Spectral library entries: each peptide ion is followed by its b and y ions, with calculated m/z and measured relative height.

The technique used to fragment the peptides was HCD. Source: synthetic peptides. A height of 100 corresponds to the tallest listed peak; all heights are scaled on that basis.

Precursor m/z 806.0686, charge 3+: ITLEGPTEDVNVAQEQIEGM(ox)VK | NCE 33
(147.113,96) = y1;
(215.139,100) = b2;
(450.238,32) = y4;
(579.281,35) = y5;
(692.365,47) = y6;
(956.457,28) = b9;
(1148.562,30) = y10;
(1169.568,38) = b11

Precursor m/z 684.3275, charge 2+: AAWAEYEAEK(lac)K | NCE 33
(143.081,27) = b2;
(147.113,100) = y1;
(329.161,34) = b3;
(347.229,49) = y2;
(400.198,37) = b4;
(476.271,22) = y3;
(547.309,29) = y4;
(676.351,39) = y5;
(839.415,59) = y6;
(968.457,68) = y7;
(1039.494,70) = y8;
(1225.573,21) = y9

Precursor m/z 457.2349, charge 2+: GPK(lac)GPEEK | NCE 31
(147.113,66) = y1;
(155.081,33) = b2;
(251.629,1) = y4++;
(276.155,31) = y2;
(355.198,84) = b3;
(380.198,8) = y6++;
(405.198,4) = y3;
(412.219,16) = b4;
(428.724,62) = y7++;
(502.251,16) = y4;
(509.272,4) = b5;
(559.272,100) = y5;
(638.314,11) = b6;
(759.388,47) = y6;
(767.357,6) = b7

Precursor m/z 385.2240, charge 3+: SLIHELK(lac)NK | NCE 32
(147.113,54) = y1;
(201.123,30) = b2;
(261.156,13) = y2;
(314.207,6) = b3;
(420.732,100) = y6++;
(447.258,16) = b7++;
(451.266,1) = b4;
(461.272,11) = y3;
(477.274,92) = y7++;
(533.816,11) = y8++;
(574.356,11) = y4;
(693.393,7) = b6;
(703.398,34) = y5;
(840.457,7) = y6

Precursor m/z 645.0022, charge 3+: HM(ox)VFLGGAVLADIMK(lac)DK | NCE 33
(147.113,24) = y1;
(262.140,10) = y2;
(285.102,11) = b2;
(322.665,4) = b5++;
(351.176,11) = b6++;
(379.686,14) = b7++;
(384.170,5) = b3;
(411.207,7) = y6++;
(415.205,14) = b8++;
(462.256,27) = y3;
(464.739,10) = b9++;
(531.238,11) = b4;
(593.296,52) = y4;
(644.323,25) = b5;
(706.380,24) = y5;
(758.365,43) = b7;
(821.407,58) = y6;
(829.403,100) = b8;
(892.444,74) = y7;
(928.471,58) = b9;
(1005.529,48) = y8;
(1104.597,7) = y9

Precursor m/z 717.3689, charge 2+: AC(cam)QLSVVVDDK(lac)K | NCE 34
(147.113,66) = y1;
(347.229,100) = y2;
(577.283,55) = y4;
(676.351,54) = y5;
(775.420,52) = y6;
(874.488,23) = y7;
(961.520,63) = y8;
(1074.604,45) = y9;
(1202.663,23) = y10

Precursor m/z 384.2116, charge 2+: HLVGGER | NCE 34
(175.119,100) = y1;
(251.150,21) = b2;
(304.162,4) = y2;
(350.219,7) = b3;
(361.183,40) = y3

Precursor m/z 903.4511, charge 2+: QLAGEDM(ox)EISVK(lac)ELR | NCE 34
(175.119,53) = y1;
(242.150,36) = b2;
(288.203,32) = y2;
(313.187,18) = b3;
(417.246,20) = y3;
(617.362,39) = y4;
(716.430,20) = y5;
(803.462,100) = y6;
(916.546,48) = y7;
(1045.589,38) = y8;
(1192.624,11) = y9;
(1307.651,19) = y10;
(1493.715,17) = y12;
(1564.752,18) = y13

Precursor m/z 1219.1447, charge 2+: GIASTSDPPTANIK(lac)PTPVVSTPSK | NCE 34
(147.113,8) = y1;
(171.113,11) = b2;
(234.145,8) = y2;
(242.150,8) = b3;
(331.198,57) = y3;
(432.245,14) = y4;
(519.277,21) = y5;
(618.346,16) = y6;
(814.467,37) = y8;
(903.504,100) = y17++;
(998.479,6) = b11;
(1012.567,86) = y10;
(1212.683,50) = y11;
(1325.767,11) = y12;
(1425.722,7) = b14;
(1439.810,13) = y13;
(1708.948,13) = y16;
(1806.001,26) = y17

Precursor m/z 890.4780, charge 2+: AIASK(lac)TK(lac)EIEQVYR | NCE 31
(175.119,86) = y1;
(185.128,89) = b2;
(256.166,31) = b3;
(338.182,45) = y2;
(343.198,12) = b4;
(437.251,17) = y3;
(543.314,9) = b5;
(565.309,43) = y4;
(608.327,3) = b10++;
(644.361,3) = b6;
(694.352,61) = y5;
(719.383,3) = y10++;
(798.417,3) = y12++;
(807.436,41) = y6;
(936.479,76) = y7;
(973.520,6) = b8;
(1086.604,2) = b9;
(1136.595,65) = y8;
(1237.642,100) = y9;
(1437.758,23) = y10;
(1442.774,3) = b12;
(1524.790,33) = y11;
(1595.828,27) = y12

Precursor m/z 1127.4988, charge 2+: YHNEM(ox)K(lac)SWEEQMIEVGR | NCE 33
(175.119,100) = y1;
(232.140,16) = y2;
(301.130,68) = b2;
(331.209,21) = y3;
(415.172,19) = b3;
(460.251,20) = y4;
(573.336,15) = y5;
(704.376,11) = y6;
(1276.599,16) = y10;
(1363.631,17) = y11